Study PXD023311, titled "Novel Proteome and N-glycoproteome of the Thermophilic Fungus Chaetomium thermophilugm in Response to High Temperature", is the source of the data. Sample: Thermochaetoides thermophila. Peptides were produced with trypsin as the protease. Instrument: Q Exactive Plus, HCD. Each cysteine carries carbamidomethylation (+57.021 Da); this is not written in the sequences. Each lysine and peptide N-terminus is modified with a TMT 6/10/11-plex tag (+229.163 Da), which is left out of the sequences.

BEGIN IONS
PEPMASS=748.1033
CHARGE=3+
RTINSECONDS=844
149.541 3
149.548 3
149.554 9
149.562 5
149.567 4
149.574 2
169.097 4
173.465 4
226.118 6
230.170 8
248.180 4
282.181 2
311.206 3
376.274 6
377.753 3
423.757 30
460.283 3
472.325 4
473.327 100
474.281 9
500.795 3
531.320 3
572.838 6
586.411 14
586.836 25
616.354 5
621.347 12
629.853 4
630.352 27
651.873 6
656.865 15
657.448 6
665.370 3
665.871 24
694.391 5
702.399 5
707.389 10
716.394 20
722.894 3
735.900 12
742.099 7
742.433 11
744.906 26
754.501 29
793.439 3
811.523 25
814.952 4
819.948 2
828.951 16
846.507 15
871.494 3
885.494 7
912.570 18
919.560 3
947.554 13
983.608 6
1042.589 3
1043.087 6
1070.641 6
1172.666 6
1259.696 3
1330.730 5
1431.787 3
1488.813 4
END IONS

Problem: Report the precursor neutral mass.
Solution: The expression (m/z − 1.00728) × 3 evaluates to 2241.288 Da.

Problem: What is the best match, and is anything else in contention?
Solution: KGSDTPQSATGPALPK [confident]

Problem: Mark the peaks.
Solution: 376.274 [y1]; 473.327 [y2]; 586.411 [y3]; 657.448 [y4]; 754.501 [y5]; 377.753 [y5++]; 811.523 [y6]; 912.570 [y7]; 983.608 [y8]; 1070.641 [y9]; 846.507 [b4]; 423.757 [b4++]; 947.554 [b5]; 474.281 [b5++]; 1172.666 [b7]; 586.836 [b7++]; 1259.696 [b8]; 630.352 [b8++]; 1330.730 [b9]; 665.871 [b9++]; 1431.787 [b10]; 716.394 [b10++]; 1488.813 [b11]; 744.906 [b11++]; 793.439 [b12++]; 828.951 [b13++]; 885.494 [b14++]; 621.347 [b8-H2O++]; 656.865 [b9-H2O++]; 707.389 [b10-H2O++]; 735.900 [b11-H2O++]; 819.948 [b13-H2O++]; 919.560 [a5]; 742.099 [p-H2O+++]; 742.433 [p-NH3+++]; 169.097 [internal PA]; 226.118 [internal PQ]; 282.181 [internal PAL]; 230.170 [intact tag]

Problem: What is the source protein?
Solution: non-specific serine/threonine protein kinase (CTHT_0023200, G0S4Q9, Chaetomium thermophilum), residues 81 to 96.

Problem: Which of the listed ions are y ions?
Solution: y1, y2, y3, y4, y5, y6, y7, y8 and y9.

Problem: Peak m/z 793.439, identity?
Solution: The annotation at m/z 793.439 is b12++, which stands for the first 12 residues (KGSDTPQSATGP), charge 2+.